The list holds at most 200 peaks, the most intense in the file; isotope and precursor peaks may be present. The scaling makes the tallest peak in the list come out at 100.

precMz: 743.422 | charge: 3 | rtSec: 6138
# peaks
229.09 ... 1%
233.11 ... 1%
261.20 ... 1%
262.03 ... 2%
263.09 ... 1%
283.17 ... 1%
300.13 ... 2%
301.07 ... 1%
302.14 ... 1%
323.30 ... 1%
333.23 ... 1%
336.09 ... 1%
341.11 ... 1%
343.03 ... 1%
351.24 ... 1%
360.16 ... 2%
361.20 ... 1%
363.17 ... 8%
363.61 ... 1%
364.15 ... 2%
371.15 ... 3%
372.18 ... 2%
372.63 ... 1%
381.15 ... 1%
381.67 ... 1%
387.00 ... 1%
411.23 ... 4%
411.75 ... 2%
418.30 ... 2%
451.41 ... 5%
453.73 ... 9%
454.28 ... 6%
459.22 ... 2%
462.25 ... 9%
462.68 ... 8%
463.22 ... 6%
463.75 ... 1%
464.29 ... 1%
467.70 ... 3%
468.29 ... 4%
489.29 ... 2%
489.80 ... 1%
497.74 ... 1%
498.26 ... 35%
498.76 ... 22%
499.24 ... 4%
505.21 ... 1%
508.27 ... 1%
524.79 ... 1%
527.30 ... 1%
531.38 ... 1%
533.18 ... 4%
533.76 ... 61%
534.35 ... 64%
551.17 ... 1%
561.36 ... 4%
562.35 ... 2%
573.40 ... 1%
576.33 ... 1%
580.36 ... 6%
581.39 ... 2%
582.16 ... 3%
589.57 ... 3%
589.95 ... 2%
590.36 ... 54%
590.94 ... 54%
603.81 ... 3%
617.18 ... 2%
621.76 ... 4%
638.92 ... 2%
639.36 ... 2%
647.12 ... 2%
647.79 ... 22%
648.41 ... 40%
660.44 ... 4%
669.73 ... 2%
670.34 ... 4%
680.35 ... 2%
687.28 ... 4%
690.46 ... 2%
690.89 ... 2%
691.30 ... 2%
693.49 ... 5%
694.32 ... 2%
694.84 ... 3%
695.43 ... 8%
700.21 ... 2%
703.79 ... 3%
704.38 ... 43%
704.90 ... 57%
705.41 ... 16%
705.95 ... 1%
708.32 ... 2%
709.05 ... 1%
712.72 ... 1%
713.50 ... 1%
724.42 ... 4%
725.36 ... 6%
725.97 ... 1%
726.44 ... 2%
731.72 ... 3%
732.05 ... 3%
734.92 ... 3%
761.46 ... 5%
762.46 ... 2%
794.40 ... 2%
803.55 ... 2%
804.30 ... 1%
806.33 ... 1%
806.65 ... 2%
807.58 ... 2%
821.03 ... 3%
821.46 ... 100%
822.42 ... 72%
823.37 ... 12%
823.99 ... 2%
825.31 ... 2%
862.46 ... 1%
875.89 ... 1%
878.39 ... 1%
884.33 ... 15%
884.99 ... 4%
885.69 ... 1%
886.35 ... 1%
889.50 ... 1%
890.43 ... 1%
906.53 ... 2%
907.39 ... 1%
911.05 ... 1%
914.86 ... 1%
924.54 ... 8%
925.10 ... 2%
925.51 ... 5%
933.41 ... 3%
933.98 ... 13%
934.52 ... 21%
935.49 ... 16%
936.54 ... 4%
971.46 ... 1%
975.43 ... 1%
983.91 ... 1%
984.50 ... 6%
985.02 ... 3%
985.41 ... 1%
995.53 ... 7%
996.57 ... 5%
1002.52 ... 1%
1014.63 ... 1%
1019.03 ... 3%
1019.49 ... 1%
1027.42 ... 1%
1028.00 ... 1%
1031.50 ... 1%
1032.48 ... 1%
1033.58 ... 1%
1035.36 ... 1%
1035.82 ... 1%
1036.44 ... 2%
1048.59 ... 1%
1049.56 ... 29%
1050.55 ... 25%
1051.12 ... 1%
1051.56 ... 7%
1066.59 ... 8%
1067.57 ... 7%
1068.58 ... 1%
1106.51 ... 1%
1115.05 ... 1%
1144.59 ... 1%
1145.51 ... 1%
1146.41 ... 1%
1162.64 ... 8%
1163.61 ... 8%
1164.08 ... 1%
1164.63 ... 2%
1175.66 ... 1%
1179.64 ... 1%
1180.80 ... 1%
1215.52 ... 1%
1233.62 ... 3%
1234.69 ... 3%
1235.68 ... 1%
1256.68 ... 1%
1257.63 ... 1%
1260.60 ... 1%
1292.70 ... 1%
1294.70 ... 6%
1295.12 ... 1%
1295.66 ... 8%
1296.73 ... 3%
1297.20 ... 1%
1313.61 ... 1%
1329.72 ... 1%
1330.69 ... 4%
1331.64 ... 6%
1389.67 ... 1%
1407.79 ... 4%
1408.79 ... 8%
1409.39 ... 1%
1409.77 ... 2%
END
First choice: [TMTpro]-ILETYAALDIPYVVTSR
P(correct): 99%
PTMs: a TMTpro tag on the N-terminus
Explained intensity: 47%
Cleavages seen: 12 of 16
From protein: Small ribosomal subunit biogenesis GTPase RsgA (rsgA, A0A291QFY2)
Protein positions: 168-184
Observed mass: 2227.244 Da
Order not shown by the fragments: I1-E3, T15-R17
Fragment matches:
ion	m/z
y3 +TSR	363.17
y4 +V	462.25
y5 +V	561.36
y6 +Y	724.42
y7 +P	821.46
y7++	411.23
y8 +I	934.52
y8++	467.70
y9 +D	1049.56
y10 +L	1162.64
y11 +A	1233.62
b3 +[TMTpro]-ILE	660.44
b4 +T	761.46
b5 +Y	924.54
b5++	462.68
b6 +A	995.53
b6++	498.26
b7 +A	1066.59
b7++	533.76
b8++ +L	590.36
b9 +D	1294.70
b9++	647.79
b10 +I	1407.79
b10++	704.90
b13++ +PYV	884.33
b14++ +V	933.98
b10-H2O++	695.43
y5 13C	562.35
b4 13C	762.46
y8 13C	935.49
b6 13C	996.57
y9 13C	1050.55
b7 13C	1067.57

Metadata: Species of origin: Streptomyces formicae. Sample details: material: whole-cell biomass; medium: SFM agar; time: 5 days growth. Digestion was done with trypsin. Run on Orbitrap Eclipse, fragmented with CID. Low-resolution MS/MS; allow 0.5 m/z on fragment masses.